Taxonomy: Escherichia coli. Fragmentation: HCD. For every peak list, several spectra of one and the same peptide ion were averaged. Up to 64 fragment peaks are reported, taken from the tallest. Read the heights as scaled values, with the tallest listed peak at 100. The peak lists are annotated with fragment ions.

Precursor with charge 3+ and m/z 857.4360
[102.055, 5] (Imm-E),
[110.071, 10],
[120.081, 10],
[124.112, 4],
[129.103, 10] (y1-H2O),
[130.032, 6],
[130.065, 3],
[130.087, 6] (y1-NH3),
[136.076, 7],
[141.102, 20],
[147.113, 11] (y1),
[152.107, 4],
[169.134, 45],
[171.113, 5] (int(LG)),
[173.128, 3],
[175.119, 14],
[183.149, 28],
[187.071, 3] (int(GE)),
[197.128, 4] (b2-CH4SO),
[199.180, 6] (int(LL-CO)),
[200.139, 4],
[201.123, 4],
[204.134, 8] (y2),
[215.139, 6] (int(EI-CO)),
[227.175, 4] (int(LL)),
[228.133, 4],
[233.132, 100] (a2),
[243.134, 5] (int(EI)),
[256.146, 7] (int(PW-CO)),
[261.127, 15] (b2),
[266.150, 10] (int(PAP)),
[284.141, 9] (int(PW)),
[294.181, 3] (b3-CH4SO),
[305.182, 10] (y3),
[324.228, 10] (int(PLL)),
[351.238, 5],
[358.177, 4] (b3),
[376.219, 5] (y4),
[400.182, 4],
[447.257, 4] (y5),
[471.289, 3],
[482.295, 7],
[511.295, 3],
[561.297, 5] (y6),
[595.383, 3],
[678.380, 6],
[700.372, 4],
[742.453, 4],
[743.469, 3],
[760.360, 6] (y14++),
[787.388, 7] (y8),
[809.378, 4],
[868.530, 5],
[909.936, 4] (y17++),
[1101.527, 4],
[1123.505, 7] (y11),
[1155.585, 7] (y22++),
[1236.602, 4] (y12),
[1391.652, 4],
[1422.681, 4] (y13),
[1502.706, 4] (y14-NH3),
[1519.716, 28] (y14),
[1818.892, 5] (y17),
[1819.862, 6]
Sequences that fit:
#1 M[Oxidation]IPAPLLGEIPWLAENPENAATGK and a sodium ion in place of a proton (+21.982 Da), position not fixed by the fragments: very strong
Protein's organism: Escherichia coli